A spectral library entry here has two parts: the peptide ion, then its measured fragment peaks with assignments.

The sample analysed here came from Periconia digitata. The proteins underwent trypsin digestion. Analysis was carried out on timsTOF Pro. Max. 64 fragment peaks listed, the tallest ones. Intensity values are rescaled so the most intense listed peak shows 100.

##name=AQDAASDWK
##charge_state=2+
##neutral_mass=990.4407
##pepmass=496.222
# m/z|INTENSITY (%)|ion
331.170|5|
369.212|4|
374.066|5|
392.213|10|
396.153|5|
428.248|4|
431.195|6|y3-NH3
438.244|4|
439.167|10|
442.060|4|
442.799|9|
447.220|8|
451.708|7|y8-H2O(2+)
455.142|6|
456.233|6|
473.677|4|
475.165|8|
479.701|5|
487.187|9|
489.907|6|
492.250|9|
517.297|5|
520.229|5|
535.246|6|y4
546.291|10|
548.301|5|
557.294|8|
562.267|33|
570.207|10|
584.226|6|
588.125|4|
606.284|21|y5
623.213|5|
624.769|7|
646.137|6|
646.330|10|
648.342|7|
662.300|5|
677.322|17|y6
679.335|6|
683.286|5|
691.298|14|
717.375|15|
732.418|5|
735.324|10|
748.366|6|
764.363|5|
783.435|6|
790.378|9|
792.342|100|y7
802.400|7|
804.382|4|
805.384|46|
807.358|7|
814.377|11|
832.391|18|
856.353|5|
859.407|7|
877.362|5|
882.444|6|
903.361|4|
907.458|6|
919.469|6|
930.303|19|
Chance of being right: 98%

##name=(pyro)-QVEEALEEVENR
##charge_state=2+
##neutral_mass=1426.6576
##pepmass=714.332
# m/z|INTENSITY (%)|ion
241.075|4|
259.089|5|int(EE)
289.159|4|y2
312.138|3|
340.145|7|b3
342.161|3|
372.177|4|int(LEE)
400.189|2|y3-H2O
418.201|15|y3
426.712|3|
441.188|4|
443.226|2|
467.674|3|
469.188|44|b4
513.232|3|
517.271|9|y4
522.218|9|b5-H2O
539.563|3|
540.226|80|b5
544.260|4|
554.228|5|
573.332|4|
591.335|3|
616.318|3|
618.263|6|
628.301|4|y5-H2O
644.277|2|
646.310|65|y5
653.308|21|b6
654.384|3|
655.151|3|
658.406|2|
666.360|2|
680.480|3|
704.388|3|
736.690|3|
739.314|3|
743.827|3|
757.350|22|y6-H2O
758.342|9|y6-NH3
765.340|2|b7-NH3
774.445|4|
775.354|100|y6
782.356|3|b7
786.490|4|
787.471|8|
884.429|3|
888.440|100|y7
893.388|3|b8-H2O
911.397|4|b8
915.512|8|
941.470|6|y8-H2O
959.475|54|y8
969.108|2|
970.536|3|
1011.475|4|
1030.548|11|
1072.484|3|
1088.532|12|y9
1162.591|3|
1200.544|9|y10-NH3
1275.672|3|
1410.719|4|
1553.111|3|
Chance of being right: 99%

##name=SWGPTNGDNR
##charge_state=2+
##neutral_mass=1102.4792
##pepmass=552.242
# m/z|INTENSITY (%)|ion
246.121|3|a2
289.157|3|y2
330.133|1|y6-NH3(2+)
345.160|1|
407.181|2|y8-NH3(2+)
444.164|1|
461.204|7|y4
469.182|2|
485.196|1|int(PTNGD)
487.678|4|
495.194|2|
499.229|1|
509.223|1|
513.730|1|
526.214|1|
537.712|2|
542.721|1|
546.268|1|
557.255|1|
575.253|9|y5
587.264|4|
600.234|2|
605.272|8|
628.265|1|
631.274|1|
643.268|2|b6
658.276|2|y6-H2O
661.321|1|
674.352|2|
676.298|13|y6
686.289|2|
691.357|2|
696.241|1|
704.340|8|
728.280|1|
728.364|1|
735.284|1|
743.299|3|
757.422|1|
773.348|31|y7
774.318|2|
775.380|8|
798.303|1|b8-NH3
812.340|3|
824.399|3|
826.446|1|
830.370|100|y8
843.385|1|
847.349|1|
853.339|1|
888.480|2|
890.407|5|
947.430|12|
986.433|1|
990.434|2|
999.413|7|y9-NH3
1004.446|31|
1016.458|5|y9
1040.402|3|
1057.409|3|
1068.448|4|
1085.451|8|
1103.439|33|
1104.487|13|
Chance of being right: 99%

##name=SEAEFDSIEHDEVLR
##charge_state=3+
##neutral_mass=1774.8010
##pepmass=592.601
# m/z|INTENSITY (%)|ion
217.080|1|b2
384.703|1|y6(2+)
389.172|1|
417.149|1|
461.163|1|
516.306|1|y4
546.224|2|b5-H2O
607.291|2|
631.339|3|y5
645.280|1|
768.392|3|y6
835.879|1|y14-H2O(2+)
897.441|3|y7
1010.524|2|y8
1097.544|6|y9
1212.573|9|y10
1359.642|45|y11
1470.670|7|y12-H2O
1488.684|30|y12
1498.668|1|
1541.695|2|y13-H2O
1559.718|100|y13
1688.740|2|y14
1757.777|9|
1775.781|22|
Chance of being right: 99%